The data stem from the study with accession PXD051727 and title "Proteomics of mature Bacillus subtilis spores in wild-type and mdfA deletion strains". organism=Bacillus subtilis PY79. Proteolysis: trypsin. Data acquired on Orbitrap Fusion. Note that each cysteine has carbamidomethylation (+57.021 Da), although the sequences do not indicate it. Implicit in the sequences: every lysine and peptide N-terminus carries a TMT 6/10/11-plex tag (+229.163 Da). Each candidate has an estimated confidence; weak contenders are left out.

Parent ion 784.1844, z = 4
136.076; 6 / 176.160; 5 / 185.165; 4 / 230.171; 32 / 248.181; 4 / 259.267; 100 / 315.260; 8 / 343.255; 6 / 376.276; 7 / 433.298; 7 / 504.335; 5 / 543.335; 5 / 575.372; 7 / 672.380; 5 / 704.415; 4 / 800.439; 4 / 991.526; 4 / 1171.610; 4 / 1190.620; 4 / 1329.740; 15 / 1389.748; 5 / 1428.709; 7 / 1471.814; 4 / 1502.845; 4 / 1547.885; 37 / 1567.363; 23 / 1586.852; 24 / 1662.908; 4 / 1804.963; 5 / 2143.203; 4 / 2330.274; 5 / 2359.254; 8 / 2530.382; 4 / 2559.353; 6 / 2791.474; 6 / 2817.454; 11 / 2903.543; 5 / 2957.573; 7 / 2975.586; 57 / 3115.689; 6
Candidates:
- IAEEEGKDAANKAQSEAEAAGK: moderate
- IAEEQGKDAANKAQSEAEAAGK with an M+1 precursor: very low
Another sequence also explains some of the peaks.
Measured neutral mass: 3132.708 Da
Annotation, assuming the first:
230.171 → tag ion
315.260 → a1
343.255 → b1
376.276 → y1
433.298 → y2
504.335 → y3
543.335 → b3
575.372 → y4
672.380 → b4
704.415 → y5
991.526 → y8
1190.620 → y10
1547.885 → y11
1567.363 → precursor²⁺
1586.852 → b11
2143.203 → b14
2559.353 → b18
2791.474 → y21